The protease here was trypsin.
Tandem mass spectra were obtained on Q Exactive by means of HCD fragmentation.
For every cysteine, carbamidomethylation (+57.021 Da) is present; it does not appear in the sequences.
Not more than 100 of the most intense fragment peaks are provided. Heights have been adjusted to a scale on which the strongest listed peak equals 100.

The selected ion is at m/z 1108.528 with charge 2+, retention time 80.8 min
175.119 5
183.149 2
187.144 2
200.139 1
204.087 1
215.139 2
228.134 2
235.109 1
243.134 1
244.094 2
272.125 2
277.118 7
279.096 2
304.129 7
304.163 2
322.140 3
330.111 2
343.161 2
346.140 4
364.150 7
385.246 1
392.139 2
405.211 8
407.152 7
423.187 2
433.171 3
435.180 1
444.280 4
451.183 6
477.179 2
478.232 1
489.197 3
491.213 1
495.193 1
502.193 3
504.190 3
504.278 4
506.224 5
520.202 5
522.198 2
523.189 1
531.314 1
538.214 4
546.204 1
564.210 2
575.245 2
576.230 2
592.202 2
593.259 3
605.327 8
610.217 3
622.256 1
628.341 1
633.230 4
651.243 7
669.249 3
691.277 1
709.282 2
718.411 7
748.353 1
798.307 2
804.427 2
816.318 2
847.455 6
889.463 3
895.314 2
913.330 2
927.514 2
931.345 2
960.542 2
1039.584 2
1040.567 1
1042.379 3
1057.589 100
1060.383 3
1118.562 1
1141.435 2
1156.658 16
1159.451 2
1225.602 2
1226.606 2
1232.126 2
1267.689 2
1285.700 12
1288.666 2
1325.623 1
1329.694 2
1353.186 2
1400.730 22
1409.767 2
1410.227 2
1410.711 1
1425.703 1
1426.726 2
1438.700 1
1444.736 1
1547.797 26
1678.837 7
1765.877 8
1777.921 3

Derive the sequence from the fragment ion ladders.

For precursor m/z 1108.528 and charge 2+: neutral mass 2215.041 Da.

From the C-terminus, the y series, with water plus one proton (19.018) as its origin:
y1 175.119: +156.101 = R
y2 304.163: +129.044 = E
y3 405.211: +101.048 = T
y4 504.278: +99.067 = V
y5 605.327: +101.049 = T
y6 718.411: +113.084 = L/I
y7 847.455: +129.044 = E
y8 960.542: +113.087 = L/I
y9 1057.589: +97.047 = P
y10 1156.658: +99.069 = V
y11 1285.700: +129.042 = E
y12 1400.730: +115.030 = D
y13 1547.797: +147.067 = F
y14 1678.837: +131.040 = M
y15 1765.877: +87.040 = S
From: last y ion; to: whole peptide (MH+); difference: 450.17 = an open gap

b-ion series, N-terminus onward, starting at 1.007 (a proton):
b 322.140: +321.133 = an open gap
b 451.183: +129.043 = E
b 538.214: +87.031 = S
b 669.249: +131.035 = M
b 816.318: +147.069 = F
b 931.345: +115.027 = D

Sequence with mass gaps: [321.133]ESMFDEVPLELTVTER. L = Leu or Ile.

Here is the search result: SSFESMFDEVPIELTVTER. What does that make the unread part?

SSF accounts for the 321.133 gap (calc. 321.132).
Peptide mass: 2215.035 Da (calculated).

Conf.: 0.99
Interpreted peaks: 175.119 -> y1, 187.144 -> int. LT-CO, 215.139 -> int. LT, 235.109 -> int. SF, 243.134 -> int. IE, 277.118 -> int. FE, 304.129 -> b3-H2O, 304.163 -> y2, 322.140 -> b3, 346.140 -> int. SFE-H2O, 364.150 -> int. SFE, 405.211 -> y3, 423.187 -> a4, 433.171 -> b4-H2O, 451.183 -> b4, 491.213 -> int. FDEV, 495.193 -> int. FESM, 504.278 -> y4, 520.202 -> b5-H2O, 523.189 -> int. MFDE, 538.214 -> b5, 605.327 -> y5, 651.243 -> b6-H2O, 669.249 -> b6, 718.411 -> y6, 798.307 -> b7-H2O, 816.318 -> b7, 847.455 -> y7, 931.345 -> b8, 960.542 -> y8, 1039.584 -> y9-H2O, 1040.567 -> y9-NH3, 1042.379 -> b9-H2O, 1057.589 -> y9, 1156.658 -> y10, 1267.689 -> y11-H2O, 1285.700 -> y11, 1400.730 -> y12, 1547.797 -> y13, 1678.837 -> y14, 1765.877 -> y15